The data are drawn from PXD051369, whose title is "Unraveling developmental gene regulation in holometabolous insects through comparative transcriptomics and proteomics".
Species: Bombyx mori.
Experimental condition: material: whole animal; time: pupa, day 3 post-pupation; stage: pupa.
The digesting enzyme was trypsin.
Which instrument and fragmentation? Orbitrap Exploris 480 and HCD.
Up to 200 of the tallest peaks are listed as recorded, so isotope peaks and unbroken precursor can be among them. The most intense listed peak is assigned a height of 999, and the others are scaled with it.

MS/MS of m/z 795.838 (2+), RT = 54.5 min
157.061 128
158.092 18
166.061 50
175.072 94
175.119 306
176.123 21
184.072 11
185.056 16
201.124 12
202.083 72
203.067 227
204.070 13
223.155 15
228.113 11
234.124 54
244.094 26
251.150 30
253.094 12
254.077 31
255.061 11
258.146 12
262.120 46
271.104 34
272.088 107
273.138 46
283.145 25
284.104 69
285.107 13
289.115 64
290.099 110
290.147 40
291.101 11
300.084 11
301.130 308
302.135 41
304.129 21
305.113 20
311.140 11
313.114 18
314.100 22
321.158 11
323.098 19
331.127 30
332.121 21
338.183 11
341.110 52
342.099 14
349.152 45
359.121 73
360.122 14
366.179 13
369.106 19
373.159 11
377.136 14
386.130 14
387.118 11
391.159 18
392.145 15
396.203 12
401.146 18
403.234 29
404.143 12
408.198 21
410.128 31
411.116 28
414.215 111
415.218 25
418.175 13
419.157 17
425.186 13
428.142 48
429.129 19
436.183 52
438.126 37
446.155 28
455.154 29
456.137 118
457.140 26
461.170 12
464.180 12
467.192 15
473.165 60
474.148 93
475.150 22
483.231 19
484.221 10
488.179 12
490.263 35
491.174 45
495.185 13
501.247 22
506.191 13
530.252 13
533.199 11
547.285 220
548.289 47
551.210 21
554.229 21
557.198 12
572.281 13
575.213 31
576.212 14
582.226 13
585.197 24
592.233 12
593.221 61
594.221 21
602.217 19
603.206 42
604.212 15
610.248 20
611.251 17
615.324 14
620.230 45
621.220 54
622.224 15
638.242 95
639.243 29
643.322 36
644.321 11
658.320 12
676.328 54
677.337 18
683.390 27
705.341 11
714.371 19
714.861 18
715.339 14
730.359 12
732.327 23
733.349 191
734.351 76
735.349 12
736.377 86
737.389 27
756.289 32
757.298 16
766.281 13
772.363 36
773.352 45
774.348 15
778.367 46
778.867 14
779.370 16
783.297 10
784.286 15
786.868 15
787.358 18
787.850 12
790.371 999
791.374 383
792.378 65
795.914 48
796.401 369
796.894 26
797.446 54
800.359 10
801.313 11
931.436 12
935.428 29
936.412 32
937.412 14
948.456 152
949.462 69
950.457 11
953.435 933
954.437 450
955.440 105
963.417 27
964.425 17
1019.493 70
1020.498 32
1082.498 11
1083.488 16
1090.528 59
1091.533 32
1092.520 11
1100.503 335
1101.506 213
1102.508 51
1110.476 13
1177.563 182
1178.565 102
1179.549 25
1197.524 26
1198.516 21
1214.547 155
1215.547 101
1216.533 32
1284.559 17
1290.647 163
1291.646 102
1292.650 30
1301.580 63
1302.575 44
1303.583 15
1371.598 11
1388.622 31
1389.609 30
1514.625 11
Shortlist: {"SDSSNFYGGEGSLDR": "99%"}
Elemental formula: C65H95N19O28
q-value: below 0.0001
Measured neutral mass: 1589.661 Da
Order taken from the database: S1-D2
Peaks accounted for: 175.119 is y1; 290.147 is y2; 403.234 is y3; 490.263 is y4; 547.285 is y5; 676.328 is y6; 733.349 is y7; 790.371 is y8; 953.435 is y9; 1100.503 is y10; 1214.547 is y11; 1301.580 is y12; 1388.622 is y13; 203.067 is b2; 290.099 is b3; 377.136 is b4; 491.174 is b5; 638.242 is b6; 801.313 is b7; 158.092 is y1-NH3; 658.320 is y6-H2O; 715.339 is y7-H2O; 772.363 is y8-H2O; 773.352 is y8-NH3; 935.428 is y9-H2O; 936.412 is y9-NH3; 1082.498 is y10-H2O; 1197.524 is y11-NH3; 1284.559 is y12-NH3; 185.056 is b2-H2O; 272.088 is b3-H2O; 359.121 is b4-H2O; 473.165 is b5-H2O; 474.148 is b5-NH3; 620.230 is b6-H2O; 621.220 is b6-NH3; 783.297 is b7-H2O; 784.286 is b7-NH3; 175.072 is a2; 610.248 is a6; 184.072 is internal-SN-H2O; 201.124 is internal-SL; 202.083 is internal-SN; 234.124 is internal-NF-CO; 244.094 is internal-GGE; 258.146 is internal-GSL; 262.120 is internal-NF; 271.104 is internal-SSN-H2O; 283.145 is internal-FY-CO; 289.115 is internal-SSN; 311.140 is internal-FY; 331.127 is internal-GEGS; 349.152 is internal-SNF; 404.143 is internal-DSSN; 425.186 is internal-NFY; 436.183 is internal-SSNF; 176.123 is y1 isotope; 204.070 is b2 isotope; 291.101 is b3 isotope; 360.122 is b4-H2O isotope; 475.150 is b5-NH3 isotope; 548.289 is y5 isotope; 622.224 is b6-NH3 isotope; 639.243 is b6 isotope; 677.337 is y6 isotope; 734.351 is y7 isotope; 735.349 is y7 2nd isotope; 791.374 is y8 isotope; 792.378 is y8 2nd isotope; 937.412 is y9-NH3 isotope; 954.437 is y9 isotope; 955.440 is y9 2nd isotope; 1101.506 is y10 isotope; 1102.508 is y10 2nd isotope; 1215.547 is y11 isotope; 1302.575 is y12 isotope; 1303.583 is y12 2nd isotope